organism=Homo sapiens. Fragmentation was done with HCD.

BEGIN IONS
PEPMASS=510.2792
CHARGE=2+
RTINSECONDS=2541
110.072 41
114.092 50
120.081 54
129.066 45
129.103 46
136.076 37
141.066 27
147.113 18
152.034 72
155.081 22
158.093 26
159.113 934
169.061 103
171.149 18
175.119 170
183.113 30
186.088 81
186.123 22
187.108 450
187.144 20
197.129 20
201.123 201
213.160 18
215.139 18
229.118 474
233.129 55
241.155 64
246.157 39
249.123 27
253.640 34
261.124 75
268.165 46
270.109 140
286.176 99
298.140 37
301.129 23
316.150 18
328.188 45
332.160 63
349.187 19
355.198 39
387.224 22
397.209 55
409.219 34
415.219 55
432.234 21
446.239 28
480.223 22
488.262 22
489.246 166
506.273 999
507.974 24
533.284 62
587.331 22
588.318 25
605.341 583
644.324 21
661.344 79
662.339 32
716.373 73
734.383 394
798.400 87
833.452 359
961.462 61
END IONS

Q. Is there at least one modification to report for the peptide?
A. None.

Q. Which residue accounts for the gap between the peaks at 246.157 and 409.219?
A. Peak-to-peak difference 163.062; matches tyrosine (Y), residue mass 163.063.

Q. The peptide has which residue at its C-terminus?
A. R, that is, arginine.

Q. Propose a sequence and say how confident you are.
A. SVVEVPYAR
Probability correct: 0.99
Other possibilities: none in contention

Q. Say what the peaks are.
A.
- immonium Y, 136.076
- y1-NH3, 158.093
- a2, 159.113
- y1, 175.119
- b2, 187.108
- internal-VP, 197.129
- internal-VE-CO, 201.123
- internal-VE, 229.118
- internal-PY-CO, 233.129
- y2, 246.157
- y4++, 253.640
- internal-PY, 261.124
- b3-H2O, 268.165
- b3, 286.176
- internal-VVE, 328.188
- internal-PYA, 332.160
- a4, 387.224
- b4-H2O, 397.209
- y3, 409.219
- b4, 415.219
- y4-H2O, 488.262
- y4-NH3, 489.246
- y4, 506.273
- y5-NH3, 588.318
- y5, 605.341
- y6-H2O, 716.373
- y6, 734.383
- y7, 833.452
Another precursor seems to contribute: GQPGDIYHQTWAR, 3+, precursor 510.25. Ions: b2 186.088, y3 432.234, y4 533.284, y5 661.344, y6 798.400, y7 961.462